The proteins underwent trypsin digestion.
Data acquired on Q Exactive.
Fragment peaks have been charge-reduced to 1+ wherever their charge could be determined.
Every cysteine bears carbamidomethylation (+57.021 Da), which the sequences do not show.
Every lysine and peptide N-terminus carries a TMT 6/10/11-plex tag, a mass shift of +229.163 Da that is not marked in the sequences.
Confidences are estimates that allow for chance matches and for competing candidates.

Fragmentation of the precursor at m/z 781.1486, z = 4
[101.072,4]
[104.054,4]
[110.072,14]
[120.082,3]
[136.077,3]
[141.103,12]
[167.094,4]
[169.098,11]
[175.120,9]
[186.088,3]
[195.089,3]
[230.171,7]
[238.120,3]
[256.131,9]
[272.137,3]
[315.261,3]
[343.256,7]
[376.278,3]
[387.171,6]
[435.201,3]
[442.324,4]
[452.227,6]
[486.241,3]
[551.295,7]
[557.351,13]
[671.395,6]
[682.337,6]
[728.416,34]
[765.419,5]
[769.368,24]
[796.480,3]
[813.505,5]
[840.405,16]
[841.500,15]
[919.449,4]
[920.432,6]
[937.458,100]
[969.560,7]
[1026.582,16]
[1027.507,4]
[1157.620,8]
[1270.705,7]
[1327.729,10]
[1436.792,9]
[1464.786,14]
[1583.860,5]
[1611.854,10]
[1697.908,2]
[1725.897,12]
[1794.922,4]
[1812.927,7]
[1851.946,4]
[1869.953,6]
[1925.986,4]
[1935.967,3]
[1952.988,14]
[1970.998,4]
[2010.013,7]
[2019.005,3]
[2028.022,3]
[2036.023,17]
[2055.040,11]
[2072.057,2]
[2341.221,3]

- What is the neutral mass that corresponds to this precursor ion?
  Take the m/z, subtract 1.00728, multiply what remains by 4, and you get 3120.565 Da.

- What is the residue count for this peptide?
  Residue count: 27.

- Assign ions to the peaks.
  - 175.120: y1 +R
- 452.227: y3 +YN
- 551.295: y4 +V
- 682.337: y5 +M
- 769.368: y6 +S
- 840.405: y7 +A
- 937.458: y8 +P
- 343.256: b1 +L
- 442.324: b2 +V
- 557.351: b3 +D
- 671.395: b4 +N
- 728.416: b5 +G
- 841.500: b6 +I
- 969.560: b7 +Q
- 1026.582: b8 +G
- 1157.620: b9 +M
- 1270.705: b10 +L
- 1327.729: b11 +G
- 1464.786: b12 +H
- 1611.854: b13 +F
- 1725.897: b14 +N
- 1812.927: b15 +S
- 1869.953: b16 +G
- 1970.998: b17 +T
- 2072.057: b18 +T
- 272.137: y2-NH3
- 435.201: y3-NH3
- 919.449: y8-H2O
- 920.432: y8-NH3
- 1794.922: b15-H2O
- 1851.946: b16-H2O
- 1952.988: b17-H2O
- 2055.040: b18-NH3
- 315.261: a1
- 813.505: a6
- 1436.792: a12
- 1583.860: a13
- 1697.908: a14
- 141.103: internal PA-CO
- 167.094: internal GH-CO
- 169.098: internal PA
- 186.088: internal QG
- 195.089: internal GH
- 238.120: internal PAS-H2O
- 256.131: internal PAS
- 387.171: internal PASM
- 486.241: internal PASMV
- 101.072: Imm-Q
- 104.054: Imm-M
- 110.072: Imm-H
- 120.082: Imm-F
- 136.077: Imm-Y
- 230.171: whole tag

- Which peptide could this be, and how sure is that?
  LVDNGIQGMLGHFNSGTTIPASMVYNR
Probability: 99%

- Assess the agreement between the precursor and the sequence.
  The calculated m/z is 781.1495, so the error is -1.1 ppm.

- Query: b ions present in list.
  b1, b2, b3, b4, b5, b6, b7, b8, b9, b10, b11, b12, b13, b14, b15, b16, b17 and b18.

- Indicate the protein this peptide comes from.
  ABC-type transporter, periplasmic component: HAAT family (H16_A3630, Q0K5N4), residues 97 to 123.

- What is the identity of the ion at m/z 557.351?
  Ion b3 is the peak at m/z 557.351: the first 3 residues (LVD), charge 1+.